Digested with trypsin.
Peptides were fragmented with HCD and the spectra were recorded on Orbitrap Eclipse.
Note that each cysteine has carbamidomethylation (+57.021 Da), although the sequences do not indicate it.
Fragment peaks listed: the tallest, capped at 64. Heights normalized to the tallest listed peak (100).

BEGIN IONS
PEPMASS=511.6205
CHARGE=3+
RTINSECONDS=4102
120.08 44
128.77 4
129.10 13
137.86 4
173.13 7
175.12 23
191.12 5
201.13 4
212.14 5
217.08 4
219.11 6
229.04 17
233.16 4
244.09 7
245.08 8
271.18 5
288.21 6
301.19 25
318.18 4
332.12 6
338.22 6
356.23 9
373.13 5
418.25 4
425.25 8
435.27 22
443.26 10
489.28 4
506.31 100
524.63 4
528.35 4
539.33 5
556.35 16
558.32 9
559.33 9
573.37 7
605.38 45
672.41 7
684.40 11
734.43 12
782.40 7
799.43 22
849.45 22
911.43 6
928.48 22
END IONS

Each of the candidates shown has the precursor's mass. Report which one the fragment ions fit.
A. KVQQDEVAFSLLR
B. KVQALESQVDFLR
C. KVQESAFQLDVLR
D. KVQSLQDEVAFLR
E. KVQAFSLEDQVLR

The answer is D. Count of matched b and y ions: 3 for A, 4 for B, 3 for C, 13 for D and 3 for E.

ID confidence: 0.99
Fragment assignments: 120.08 (Imm-F) | 173.13 (int SL-CO) | 175.12 (y1+) | 191.12 (int AF-CO) | 201.13 (int SL) | 217.08 (int DE-CO) | 219.11 (int AF) | 244.09 (int QD) | 245.08 (int DE) | 271.18 (y2-NH3+) | 288.21 (y2+) | 338.22 (b3-H2O+) | 356.23 (b3+) | 418.25 (y3-NH3+) | 425.25 (b4-H2O+) | 435.27 (y3+) | 443.26 (b4+) | 489.28 (y4-NH3+) | 506.31 (y4+) | 528.35 (a5+) | 556.35 (b5+) | 605.38 (y5+) | 684.40 (b6+) | 734.43 (y6+) | 782.40 (b7-NH3+) | 799.43 (b7+) | 849.45 (y7+) | 928.48 (b8+)